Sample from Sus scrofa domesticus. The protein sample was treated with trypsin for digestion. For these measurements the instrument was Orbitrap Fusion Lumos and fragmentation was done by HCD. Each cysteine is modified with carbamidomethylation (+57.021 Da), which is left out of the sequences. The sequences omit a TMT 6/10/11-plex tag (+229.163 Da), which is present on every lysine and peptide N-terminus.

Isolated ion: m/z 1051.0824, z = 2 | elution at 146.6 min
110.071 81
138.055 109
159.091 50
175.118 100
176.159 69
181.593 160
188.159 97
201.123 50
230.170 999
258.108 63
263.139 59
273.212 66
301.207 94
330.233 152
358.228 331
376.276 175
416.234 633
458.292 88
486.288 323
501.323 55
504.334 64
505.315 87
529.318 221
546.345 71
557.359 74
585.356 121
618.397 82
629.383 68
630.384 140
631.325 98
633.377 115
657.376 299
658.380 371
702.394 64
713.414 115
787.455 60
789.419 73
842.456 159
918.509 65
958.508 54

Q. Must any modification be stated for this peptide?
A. Modifications to report: none.

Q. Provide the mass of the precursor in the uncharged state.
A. It comes to 2100.150 Da, via (m/z − 1.00728) × 2.

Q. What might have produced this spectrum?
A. QQVQELLDGLDEQK (almost certain)

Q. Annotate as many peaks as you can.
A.
ion	m/z
intact tag	230.170
b1+	358.228
b2+	486.288
y1+	376.276
b5+	842.456
a1+	330.233
b3+	585.356
b4+	713.414
y3+	633.377
a2+	458.292
a3+	557.359
y6+	918.509
y2+	504.334

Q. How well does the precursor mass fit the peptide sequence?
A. From the calculated m/z, 1051.0807, an error of +1.6 ppm follows.

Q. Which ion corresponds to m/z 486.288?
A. m/z 486.288 is b2+: the first 2 residues (QQ), charge 1+.

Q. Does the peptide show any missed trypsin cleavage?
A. No.

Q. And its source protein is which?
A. Epidermal growth factor receptor pathway substrate 15 (EPS15, A0A8D1ZFF2), residues 509 to 522 (other genes whose proteins hold it: 1).